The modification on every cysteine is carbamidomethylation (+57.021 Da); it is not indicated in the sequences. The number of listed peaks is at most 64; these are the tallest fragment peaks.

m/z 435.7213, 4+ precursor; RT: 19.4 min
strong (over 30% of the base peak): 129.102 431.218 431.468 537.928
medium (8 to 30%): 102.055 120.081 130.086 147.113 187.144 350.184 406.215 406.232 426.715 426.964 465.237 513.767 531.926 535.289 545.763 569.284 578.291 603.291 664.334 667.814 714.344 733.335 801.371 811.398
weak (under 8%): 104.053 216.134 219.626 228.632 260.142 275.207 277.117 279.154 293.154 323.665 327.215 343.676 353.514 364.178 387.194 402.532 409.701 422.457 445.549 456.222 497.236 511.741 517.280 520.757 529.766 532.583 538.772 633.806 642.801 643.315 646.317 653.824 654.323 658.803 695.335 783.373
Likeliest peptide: [Acetyl]-RKEEESKFEEMKK
Confidence: 99%
Mods: acetylation on the N-terminus
Species: Homo sapiens
Marked peaks: 102.06 imm E | 104.05 imm M | 120.08 imm F | 129.10 y_1-H2O | 130.09 y_1-NH3 | 147.11 y_1 | 216.13 internal SK | 219.63 b_3-H2O^2+ | 228.63 b_3^2+ | 260.14 internal MK | 275.21 y_2 | 277.12 internal FE | 293.15 b_4^2+ | 323.67 y_5-H2O^2+ | 327.22 b_2 | 402.53 b_9^3+ | 431.22 prec-H2O^4+ | 431.47 prec-NH3^4+ | 445.55 b_10^3+ | 465.24 b_7^2+ | 513.77 y_8^2+ | 517.28 y_4-H2O | 529.77 b_8-H2O^2+ | 531.93 b_12^3+ | 535.29 y_4 | 538.77 b_8^2+ | 569.28 y_9-H2O^2+ | 578.29 y_9^2+ | 603.29 b_9^2+ | 633.81 y_10-H2O^2+ | 642.80 y_10^2+ | 646.32 y_5-H2O | 658.80 b_10-H2O^2+ | 664.33 y_5 | 667.81 b_10^2+ | 714.34 b_5 | 733.34 b_11^2+ | 783.37 b_6-H2O | 801.37 b_6 | 811.40 y_6

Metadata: The sample originates from Homo sapiens. The protease here was trypsin. Method used for fragmentation: HCD.